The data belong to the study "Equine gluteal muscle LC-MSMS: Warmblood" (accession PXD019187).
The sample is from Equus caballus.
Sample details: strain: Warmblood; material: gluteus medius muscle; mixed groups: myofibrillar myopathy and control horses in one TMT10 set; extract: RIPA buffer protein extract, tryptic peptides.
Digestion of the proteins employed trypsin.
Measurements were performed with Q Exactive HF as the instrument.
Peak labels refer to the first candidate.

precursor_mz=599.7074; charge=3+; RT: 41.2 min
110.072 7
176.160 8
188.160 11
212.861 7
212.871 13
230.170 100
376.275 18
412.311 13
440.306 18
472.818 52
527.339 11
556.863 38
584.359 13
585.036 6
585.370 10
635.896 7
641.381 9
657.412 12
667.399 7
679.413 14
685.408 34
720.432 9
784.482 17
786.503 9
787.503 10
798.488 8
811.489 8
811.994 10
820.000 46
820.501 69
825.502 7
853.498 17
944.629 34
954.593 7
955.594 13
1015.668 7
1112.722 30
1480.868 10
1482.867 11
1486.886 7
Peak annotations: cleaved tag at 230.170, y1 at 376.275, a2 at 412.311, b2 at 440.306, y4 2+ at 472.818, b3 at 527.339, y6 2+ at 556.863, b4 at 584.359, b4 iso1 at 585.370, y8 2+ at 635.896, a5 at 657.412, b5-H2O at 667.399, y9 2+ at 679.413, b5 at 685.408, a7 at 825.502, b7 at 853.498, y4 at 944.629, y5 at 1015.668, y6 at 1112.722
Plausible peptides:
- [+229.1629]-PLSGTPAPNK[+229.1629]K[+229.1629] [99%]
Calculated mass: 1796.1129 Da | Organism: Equus caballus | Measured neutral mass: 1796.100 Da